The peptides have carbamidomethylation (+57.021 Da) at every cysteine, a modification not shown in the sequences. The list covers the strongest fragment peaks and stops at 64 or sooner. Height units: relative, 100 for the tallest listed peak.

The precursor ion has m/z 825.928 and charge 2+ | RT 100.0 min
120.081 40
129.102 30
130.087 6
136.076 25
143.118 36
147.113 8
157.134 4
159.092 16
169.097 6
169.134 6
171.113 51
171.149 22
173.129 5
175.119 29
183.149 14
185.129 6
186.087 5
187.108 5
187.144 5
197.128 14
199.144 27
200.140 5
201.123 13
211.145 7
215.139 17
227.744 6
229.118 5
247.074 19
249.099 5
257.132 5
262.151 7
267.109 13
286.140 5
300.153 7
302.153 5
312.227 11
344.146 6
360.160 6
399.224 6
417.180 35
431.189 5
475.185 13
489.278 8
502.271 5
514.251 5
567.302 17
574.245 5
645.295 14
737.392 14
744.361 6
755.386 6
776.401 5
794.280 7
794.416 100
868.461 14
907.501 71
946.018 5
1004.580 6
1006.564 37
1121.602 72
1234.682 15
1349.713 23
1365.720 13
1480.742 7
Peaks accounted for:
175.119 y1 +R
262.151 y2 +S
489.278 y4 +NI
737.392 y6 +TF
794.416 y7 +G
907.501 y8 +L
1006.564 y9 +V
1121.602 y10 +D
1234.682 y11 +I
1349.713 y12 +D
1480.742 y13 +M
171.113 b2 +AV
302.153 b3 +M
417.180 b4 +D
645.295 b6 +ID
744.361 b7 +V
776.401 y7-H2O
143.118 a2
173.129 internal IS-CO
201.123 internal IS
229.118 internal DI
247.074 internal MD
344.146 internal DID
360.160 internal MDI
475.185 internal MDID
120.081 imm F
Peptide candidates:
1. AVMDIDVLGTFNISR | 0.99
Mods: none | Bond coverage: 11 of 14 | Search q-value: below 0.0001 | Source protein: Oxidoreductase, short chain dehydrogenase/reductase family (MXAN_5838, Q1D048) | Location: 115-129 | Protein's organism: Myxococcus xanthus

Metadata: This one is from Myxococcus xanthus DK 1622. Sample details: strain: DK1622 derivative. Proteolytic enzyme: trypsin. The data come from Q Exactive.